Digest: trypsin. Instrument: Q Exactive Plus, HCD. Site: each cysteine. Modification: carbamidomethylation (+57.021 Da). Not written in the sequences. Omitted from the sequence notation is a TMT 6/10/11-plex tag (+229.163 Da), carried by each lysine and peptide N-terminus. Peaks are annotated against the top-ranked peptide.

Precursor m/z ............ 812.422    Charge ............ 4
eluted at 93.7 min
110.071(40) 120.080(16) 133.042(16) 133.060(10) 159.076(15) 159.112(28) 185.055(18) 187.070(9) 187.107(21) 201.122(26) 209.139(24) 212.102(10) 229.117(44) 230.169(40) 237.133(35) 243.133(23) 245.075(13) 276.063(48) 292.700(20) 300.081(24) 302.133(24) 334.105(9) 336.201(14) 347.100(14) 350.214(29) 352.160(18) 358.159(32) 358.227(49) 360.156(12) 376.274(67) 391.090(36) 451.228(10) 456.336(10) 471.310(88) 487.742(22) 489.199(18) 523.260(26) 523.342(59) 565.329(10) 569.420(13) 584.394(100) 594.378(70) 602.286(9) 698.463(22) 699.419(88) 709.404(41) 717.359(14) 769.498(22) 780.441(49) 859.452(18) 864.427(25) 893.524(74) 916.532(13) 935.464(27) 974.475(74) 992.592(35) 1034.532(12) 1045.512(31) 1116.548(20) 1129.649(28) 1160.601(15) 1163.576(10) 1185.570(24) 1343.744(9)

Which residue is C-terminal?
Lysine (K)

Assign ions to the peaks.
ion	m/z
y1 +K	376.274
y2 +F	523.342
y3 +A	594.378
y4 +D	709.404
y5 +A	780.441
y6 +L	893.524
y7 +V	992.592
y8 +H	1129.649
y8 2+	565.329
y10 +DV	1343.744
b1 +Q	358.227
b2 +L	471.310
b3 +L	584.394
b4 +D	699.419
b5 +C	859.452
b6 +D	974.475
b7 +A	1045.512
b8 +A	1116.548
b9-H2O	1185.570
int. AS	159.076
int. SV-CO	159.112
int. DA	187.070
int. SV	187.107
int. LD-CO	201.122
int. VH-CO	209.139
int. LD	229.117
int. VH	237.133
int. LE	243.133
int. DC	276.063
int. SVD	302.133
int. VHV	336.201
int. CDA	347.100
int. HVL	350.214
int. DVH	352.160
int. DLE	358.159
int. MID	360.156
int. DCD	391.090
int. DVHV	451.228
int. DLEM	489.199
immonium H	110.071
immonium F	120.080
immonium C(cam)	133.042
whole tag	230.169

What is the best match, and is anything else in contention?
{"QLLDCDAASVDLEMIDVHVLADAFK": "99%"}

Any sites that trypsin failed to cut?
No site was missed.

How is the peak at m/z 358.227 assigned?
The ion b1 gives the peak at m/z 358.227; it corresponds to the first residue (Q), charge 1+.